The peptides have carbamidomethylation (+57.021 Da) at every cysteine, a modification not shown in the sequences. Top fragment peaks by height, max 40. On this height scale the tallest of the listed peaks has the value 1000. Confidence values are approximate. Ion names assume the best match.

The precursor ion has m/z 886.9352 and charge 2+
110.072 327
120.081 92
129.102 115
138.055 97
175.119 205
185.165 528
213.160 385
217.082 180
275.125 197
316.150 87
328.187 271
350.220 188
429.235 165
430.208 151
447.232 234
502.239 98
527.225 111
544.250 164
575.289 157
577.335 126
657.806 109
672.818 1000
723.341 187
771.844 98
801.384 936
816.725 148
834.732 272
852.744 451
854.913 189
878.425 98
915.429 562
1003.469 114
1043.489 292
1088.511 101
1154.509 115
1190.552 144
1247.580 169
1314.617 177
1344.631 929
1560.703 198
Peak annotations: 120.081 is immonium F, 175.119 is y1, 185.165 is a2, 213.160 is b2, 217.082 is int DT, 316.150 is int VDT, 328.187 is b3, 429.235 is b4, 430.208 is y5-NH3, 447.232 is y5, 544.250 is int PGFQN, 575.289 is y6, 672.818 is y13++, 723.341 is y14++, 771.844 is y15-H2O++, 801.384 is y8, 878.425 is precursor-NH3++, 915.429 is y9, 1043.489 is y10, 1190.552 is y11, 1247.580 is y12, 1344.631 is y13, 1560.703 is y15
Interpretation: IVDTPGFQNPEQGGSAR [confident]
Modifications: none | Molecular formula: C75H117N23O27 | Mass error: +3.9 ppm | Species: Homo sapiens | Measured neutral mass: 1771.856 Da | Order not shown by the fragments: I1-V2, P10-E11, G13-A16

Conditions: Sampled organism(s): Homo sapiens. The sample: material: kidney tissue; method: LC-MS/MS, Q Exactive HF. Fragmentation technique: HCD.